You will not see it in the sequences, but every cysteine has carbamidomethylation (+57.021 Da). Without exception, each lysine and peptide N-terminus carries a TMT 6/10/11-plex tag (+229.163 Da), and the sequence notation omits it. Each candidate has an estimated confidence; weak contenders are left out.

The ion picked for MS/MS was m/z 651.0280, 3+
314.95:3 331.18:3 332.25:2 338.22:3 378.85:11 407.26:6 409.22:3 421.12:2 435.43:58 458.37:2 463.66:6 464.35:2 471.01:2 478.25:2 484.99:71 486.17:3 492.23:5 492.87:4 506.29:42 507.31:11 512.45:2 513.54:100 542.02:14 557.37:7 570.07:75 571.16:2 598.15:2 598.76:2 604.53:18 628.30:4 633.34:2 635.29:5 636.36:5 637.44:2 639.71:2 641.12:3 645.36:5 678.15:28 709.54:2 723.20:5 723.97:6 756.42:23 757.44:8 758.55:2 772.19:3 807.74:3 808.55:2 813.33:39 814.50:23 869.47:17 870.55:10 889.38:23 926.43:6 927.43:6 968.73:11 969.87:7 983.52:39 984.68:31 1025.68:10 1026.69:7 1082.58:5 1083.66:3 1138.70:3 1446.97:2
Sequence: EVVAQLVGLCFPAYR - 99%
Chemical formula: C87[13C]4H144N21[15N]O23S | Share of listed intensity explained: 82% | Bonds covered: 12 of 14 | Protein: Receptor expression-enhancing protein 5/6 (PAPYR_5862, A0ABQ8UJ66) | Precursor neutral mass: 1950.062 Da | Termini: one end was not made by the enzyme
Identified fragments:
331.18	a1
338.22	y2
378.85	b5²⁺
407.26	y6²⁺
409.22	y3
435.43	b6²⁺
458.37	b2
463.66	y7²⁺
484.99	b7²⁺
492.23	y8²⁺
506.29	y4
507.31	y4 isotope
513.54	b8²⁺
542.02	y9²⁺
557.37	b3
570.07	b9²⁺
628.30	b4
635.29	y5-H2O
636.36	y5-NH3
637.44	y5-NH3 isotope
756.42	b5
757.44	b5 isotope
772.19	b12²⁺
813.33	y6
814.50	y6 isotope
869.47	b6
870.55	b6 isotope
889.38	b14²⁺
926.43	y7
968.73	b7
969.87	b7 isotope
983.52	y8
1025.68	b8
1026.69	b8 isotope
1082.58	y9
1083.66	y9 isotope
1138.70	b9

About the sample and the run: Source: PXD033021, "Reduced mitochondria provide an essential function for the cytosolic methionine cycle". The sample was prepared from Paratrimastix pyriformis. Sample conditions: material: cells; tmt channels: differential centrifugation subcellular fractions (LOPIT). Cleaved with trypsin. The mass spectrometer used was Orbitrap Fusion, with CID as the fragmentation method. Fragment m/z values are accurate only to about 0.5.